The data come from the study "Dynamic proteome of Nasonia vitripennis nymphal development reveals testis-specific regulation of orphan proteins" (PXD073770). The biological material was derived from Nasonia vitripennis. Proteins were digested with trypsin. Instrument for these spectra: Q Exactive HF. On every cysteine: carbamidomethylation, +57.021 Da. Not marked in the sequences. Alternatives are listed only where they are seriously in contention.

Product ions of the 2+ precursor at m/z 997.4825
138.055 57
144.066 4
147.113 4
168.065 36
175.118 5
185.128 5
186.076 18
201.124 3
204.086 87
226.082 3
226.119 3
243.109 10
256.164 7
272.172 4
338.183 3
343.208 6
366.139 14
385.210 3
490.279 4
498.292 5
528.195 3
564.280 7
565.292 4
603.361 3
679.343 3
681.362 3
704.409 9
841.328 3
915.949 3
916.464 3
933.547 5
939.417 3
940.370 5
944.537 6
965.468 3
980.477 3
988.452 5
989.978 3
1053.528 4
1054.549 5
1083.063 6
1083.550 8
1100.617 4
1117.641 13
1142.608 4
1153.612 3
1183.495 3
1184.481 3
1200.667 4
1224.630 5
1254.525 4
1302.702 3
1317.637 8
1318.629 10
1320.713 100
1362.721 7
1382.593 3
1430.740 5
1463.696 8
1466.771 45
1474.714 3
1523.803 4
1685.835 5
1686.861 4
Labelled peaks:
y1: 175.118
y2: 272.172
y3: 343.208
y4: 490.279
y5: 603.361
y6: 704.409
b2: 201.124
oxonium HexNAc fragment: 138.055
oxonium HexNAc fragment: 144.066
oxonium HexNAc-2H2O: 168.065
oxonium HexNAc-H2O: 186.076
oxonium HexNAc: 204.086
oxonium HexHexNAc: 366.139
oxonium Hex2HexNAc: 528.195
Y0: 1117.641
Y1: 1320.713
Y1+Fuc: 1466.771
Y2: 1523.803
Y3: 1685.835
Candidates:
1) LSN[+876.3223]VTLFAPR [0.90]
Formula: C85H140N16O38 | Calculated monoisotopic mass: 1992.9514 Da | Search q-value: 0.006